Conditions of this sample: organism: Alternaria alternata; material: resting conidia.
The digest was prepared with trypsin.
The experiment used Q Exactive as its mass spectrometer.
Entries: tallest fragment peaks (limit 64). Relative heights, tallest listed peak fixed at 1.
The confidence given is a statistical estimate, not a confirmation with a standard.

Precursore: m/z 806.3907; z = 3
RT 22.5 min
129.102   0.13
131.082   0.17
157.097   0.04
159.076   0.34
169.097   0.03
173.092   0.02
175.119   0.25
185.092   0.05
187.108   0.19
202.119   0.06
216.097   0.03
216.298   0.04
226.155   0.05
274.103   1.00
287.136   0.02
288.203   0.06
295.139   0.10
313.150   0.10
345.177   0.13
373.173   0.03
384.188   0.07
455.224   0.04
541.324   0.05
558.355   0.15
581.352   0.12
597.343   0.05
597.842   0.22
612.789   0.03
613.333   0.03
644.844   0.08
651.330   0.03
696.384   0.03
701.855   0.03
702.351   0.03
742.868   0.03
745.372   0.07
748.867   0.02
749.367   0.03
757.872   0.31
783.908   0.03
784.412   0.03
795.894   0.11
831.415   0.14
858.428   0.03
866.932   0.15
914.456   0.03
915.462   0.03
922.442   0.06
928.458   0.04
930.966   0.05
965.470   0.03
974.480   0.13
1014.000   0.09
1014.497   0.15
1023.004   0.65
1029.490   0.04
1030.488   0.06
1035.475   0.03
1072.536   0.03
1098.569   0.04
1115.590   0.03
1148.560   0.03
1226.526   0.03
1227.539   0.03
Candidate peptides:
1) SADVPSQAATSTGEGLSANDNIRR - firm
PTMs: none
Chemical formula: C96H161N33O40
Calculated mass: 2416.1579 Da
Precursor error: -3.1 ppm
From protein: ATP citrate synthase (AA0117_g248, A0A177DSC4)
Residues: 3-26
Precursor neutral mass: 2416.150 Da
Termini: one end was not made by the enzyme
Ions assigned: a2 at 131.082 | internal PS-CO at 157.097 | b2 at 159.076 | internal AT at 173.092 | y1 at 175.119 | internal PS at 185.092 | internal SQ at 216.097 | b3 at 274.103 | internal SQA at 287.136 | internal PSQ-H2O at 295.139 | internal PSQ at 313.150 | a4 at 345.177 | b4 at 373.173 | internal PSQA at 384.188 | internal PSQAA at 455.224 | y4-NH3 at 541.324 | y12^2 at 651.330 | y13^2 at 701.855 | y13^2 13C at 702.351 | y14^2 at 745.372 | y15^2 at 795.894 | y16^2 at 831.415 | y17^2 at 866.932 | y18-NH3^2 at 922.442 | y8-NH3 at 928.458 | y18^2 at 930.966 | y19-H2O^2 at 965.470 | y19^2 at 974.480 | y20-H2O^2 at 1014.000 | y20-NH3^2 at 1014.497 | y20^2 at 1023.004 | y21^2 at 1072.536 | y10-NH3 at 1098.569 | y10 at 1115.590